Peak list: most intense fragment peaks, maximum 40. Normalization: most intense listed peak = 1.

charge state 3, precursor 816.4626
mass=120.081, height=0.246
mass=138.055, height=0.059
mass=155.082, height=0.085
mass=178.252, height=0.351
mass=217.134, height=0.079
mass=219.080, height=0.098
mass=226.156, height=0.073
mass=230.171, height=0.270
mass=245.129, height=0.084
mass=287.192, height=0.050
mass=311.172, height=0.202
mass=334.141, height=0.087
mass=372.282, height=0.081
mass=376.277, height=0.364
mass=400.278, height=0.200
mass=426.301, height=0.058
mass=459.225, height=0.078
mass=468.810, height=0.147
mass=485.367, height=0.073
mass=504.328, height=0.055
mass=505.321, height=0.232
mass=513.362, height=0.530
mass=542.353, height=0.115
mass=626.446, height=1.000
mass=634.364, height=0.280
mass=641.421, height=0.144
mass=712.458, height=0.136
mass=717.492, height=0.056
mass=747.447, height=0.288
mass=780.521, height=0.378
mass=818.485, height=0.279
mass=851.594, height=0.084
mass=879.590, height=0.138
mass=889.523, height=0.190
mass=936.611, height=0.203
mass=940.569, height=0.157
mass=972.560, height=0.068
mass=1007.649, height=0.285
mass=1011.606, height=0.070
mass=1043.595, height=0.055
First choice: (tmt)-GIILPGVGAFADAM(ox)AALEEK(tmt), 0.99
Modifications: a TMT 6/10/11-plex tag on the N-terminus, oxidation on M14 and a TMT 6/10/11-plex tag on K20
Theoretical neutral mass: 2446.3547 Da
Precursor mass error: +4.6 ppm
Matched intensity: 78%
From protein: Imidazole glycerol phosphate synthase subunit HisH (hisH, B8FP22)
Observed mass: 2446.366 Da
Peak labels:
mz,ion
376.277,y1
505.321,y2
634.364,y3
747.447,y4
818.485,y5
889.523,y6
287.192,b1
400.278,b2
513.362,b3
626.446,b4
780.521,b6
879.590,b7
936.611,b8
1007.649,b9
972.560,y7-CH4SO
1043.595,y8-CH4SO
372.282,a2
485.367,a3
851.594,a7
155.082,PG internal
219.080,AM(ox) internal
311.172,PGVG internal
334.141,FAD internal
120.081,immonium F
230.171,intact tag

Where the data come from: Organism(s): Desulfitobacterium hafniense DCB-2. Conditions of this sample: strain: DCB-2; material: cells; extract: OFF-Gel peptide fraction; fraction: 01. The peptides result from digestion with trypsin. Fragmentation was carried out by HCD, with Orbitrap Fusion Lumos as the instrument.